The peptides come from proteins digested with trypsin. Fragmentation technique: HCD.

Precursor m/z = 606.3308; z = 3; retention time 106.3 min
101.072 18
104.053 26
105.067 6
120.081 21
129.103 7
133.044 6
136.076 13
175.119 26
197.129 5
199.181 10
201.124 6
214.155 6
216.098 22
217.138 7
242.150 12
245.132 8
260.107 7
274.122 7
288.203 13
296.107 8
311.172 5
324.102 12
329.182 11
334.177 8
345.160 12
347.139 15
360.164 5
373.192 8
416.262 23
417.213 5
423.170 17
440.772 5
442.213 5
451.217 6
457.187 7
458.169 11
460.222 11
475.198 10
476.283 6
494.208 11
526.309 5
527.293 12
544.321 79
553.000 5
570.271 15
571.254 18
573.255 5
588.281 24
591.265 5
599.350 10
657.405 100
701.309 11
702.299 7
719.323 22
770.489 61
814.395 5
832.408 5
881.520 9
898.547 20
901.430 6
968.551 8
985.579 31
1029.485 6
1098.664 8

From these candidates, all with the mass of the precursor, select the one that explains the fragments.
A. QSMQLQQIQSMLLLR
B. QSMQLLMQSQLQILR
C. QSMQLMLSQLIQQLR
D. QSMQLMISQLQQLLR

C, which is QSMQLMLSQLIQQLR. Per candidate, the matched b and y ions number 6 for A, 9 for B, 15 for C and 13 for D.

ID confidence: 99%
Identified fragments:
y5	657.405
y4	544.321
y6	770.489
y8	985.579
M immonium	104.053
y1	175.119
b5	588.281
y3	416.262
b6	719.323
b2	216.098
y7	898.547
b5-NH3	571.254
a1	101.072
b5-H2O	570.271
b3	347.139
y2	288.203
int(QL)	242.150
y4-NH3	527.293
int(SMQL)	460.222
b4-NH3	458.169
int(LSQ)	329.182
b6-H2O	701.309
b4	475.198
y7-NH3	881.520
int(LM)	245.132
int(MQL)	373.192
y9	1098.664
y8-NH3	968.551
int(LM-CO)	217.138
b6-NH3	702.299
b4-H2O	457.187
int(MQ)	260.107
int(LS)	201.124
int(QL-CO)	214.155
b8-H2O	901.430
b9-H2O	1029.485
b7-H2O	814.395
b7	832.408
int(LSQ-H2O)	311.172
y4-H2O	526.309